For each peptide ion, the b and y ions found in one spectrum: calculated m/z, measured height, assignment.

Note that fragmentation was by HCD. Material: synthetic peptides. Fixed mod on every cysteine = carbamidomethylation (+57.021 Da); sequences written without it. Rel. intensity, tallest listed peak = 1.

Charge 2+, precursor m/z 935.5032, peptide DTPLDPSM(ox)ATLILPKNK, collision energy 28
147.11:0.046 "y1"
217.08:0.053 "b2"
261.16:0.177 "y2"
314.13:0.062 "b3"
389.25:0.052 "y3"
427.22:0.100 "b4"
486.30:1.000 "y4"
542.25:0.070 "b5"
599.39:0.436 "y5"
664.88:0.609 "y12^2"
712.47:0.111 "y6"
722.40:0.233 "y13^2"
827.47:0.868 "y15^2"
877.99:0.088 "y16^2"
997.64:0.078 "y9"
1045.45:0.034 "b10"
1144.68:0.035 "y10"
1158.53:0.051 "b11"
1231.71:0.034 "y11"
1271.62:0.060 "b12"
1328.76:0.711 "y12"
1443.79:0.143 "y13"
1556.87:0.026 "y14"

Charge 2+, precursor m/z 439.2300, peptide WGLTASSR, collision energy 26
175.12:0.041 "y1"
244.11:0.367 "b2"
261.14:0.010 "y5^2"
262.15:0.064 "y2"
317.68:0.012 "y6^2"
349.18:0.212 "y3"
357.19:0.072 "b3"
420.22:0.376 "y4"
458.24:0.012 "b4"
521.27:0.861 "y5"
529.28:0.003 "b5"
634.35:0.422 "y6"
691.37:1.000 "y7"

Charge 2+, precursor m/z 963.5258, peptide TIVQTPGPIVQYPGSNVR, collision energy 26
175.12:0.025 "y1"
215.14:0.150 "b2"
274.19:0.006 "y2"
314.21:0.097 "b3"
388.23:0.023 "y3"
442.27:0.119 "b4"
475.26:0.004 "y4"
532.28:0.007 "y5"
543.31:0.405 "b5"
615.34:0.027 "y11^2"
629.34:0.363 "y6"
640.37:0.008 "b6"
692.37:0.792 "y13^2"
697.39:0.026 "b7"
742.90:0.255 "y14^2"
792.40:0.154 "y7"
806.93:0.113 "y15^2"
856.46:0.113 "y16^2"
907.52:0.028 "b9"
920.46:0.171 "y8"
1006.59:0.036 "b10"
1019.53:0.128 "y9"
1132.61:0.007 "y10"
1134.65:0.030 "b11"
1229.66:0.096 "y11"
1286.69:0.080 "y12"
1297.72:0.056 "b12"
1383.74:1.000 "y13"
1484.79:0.119 "y14"
1612.84:0.017 "y15"

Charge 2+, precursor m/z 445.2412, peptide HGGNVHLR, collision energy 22
175.12:0.224 "y1"
195.09:0.383 "b2"
252.11:0.029 "b3"
288.20:0.068 "y2"
358.19:0.021 "b7^2"
366.15:0.063 "b4"
376.71:0.225 "y7^2"
425.26:0.111 "y3"
465.22:0.061 "b5"
524.33:0.057 "y4"
602.28:0.059 "b6"
638.37:0.030 "y5"
695.39:0.471 "y6"
715.36:0.125 "b7"
752.42:1.000 "y7"

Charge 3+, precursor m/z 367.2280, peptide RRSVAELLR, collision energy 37
157.11:0.141 "b2^2"
175.12:0.665 "y1"
200.62:0.112 "b3^2"
201.15:0.007 "y3^2"
250.16:0.029 "b4^2"
285.68:0.127 "b5^2"
288.20:0.262 "y2"
350.20:1.000 "b6^2"
400.24:0.003 "b3"
401.29:0.366 "y3"
406.74:0.164 "b7^2"
463.28:0.022 "b8^2"
472.29:0.055 "y8^2"
499.31:0.016 "b4"
530.33:0.263 "y4"
570.35:0.022 "b5"
601.37:0.218 "y5"
699.39:0.059 "b6"
700.44:0.041 "y6"
787.47:0.041 "y7"
812.47:0.016 "b7"

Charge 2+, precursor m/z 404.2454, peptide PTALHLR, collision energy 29
175.12:0.265 "y1"
199.11:0.006 "b2"
269.68:0.510 "y4^2"
270.14:0.074 "b3"
288.20:0.356 "y2"
520.29:0.126 "b5"
538.35:1.000 "y4"
633.37:0.040 "b6"

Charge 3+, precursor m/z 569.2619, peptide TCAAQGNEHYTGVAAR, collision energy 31
175.12:0.084 "y1"
246.16:0.028 "y2"
262.09:0.305 "b2"
317.19:0.056 "y3"
333.12:0.123 "b3"
404.16:0.036 "b4"
416.26:0.015 "y4"
437.73:0.045 "y8^2"
473.28:0.074 "y5"
502.25:0.016 "y9^2"
559.27:0.060 "y10^2"
574.33:0.151 "y6"
587.78:0.334 "y11^2"
651.81:0.161 "y12^2"
687.33:0.500 "y13^2"
722.85:1.000 "y14^2"
737.39:0.188 "y7"
802.87:0.095 "y15^2"
874.45:0.106 "y8"
1003.50:0.031 "y9"
1117.54:0.023 "y10"
1174.56:0.053 "y11"

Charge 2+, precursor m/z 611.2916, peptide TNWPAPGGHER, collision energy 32
175.12:0.055 "y1"
216.10:0.414 "b2"
304.16:0.028 "y2"
326.66:0.094 "y6^2"
402.18:0.068 "b3"
410.71:0.059 "y8^2"
503.75:0.078 "y9^2"
555.26:0.029 "y5"
652.32:0.286 "y6"
723.35:0.160 "y7"
820.41:1.000 "y8"
1006.49:0.065 "y9"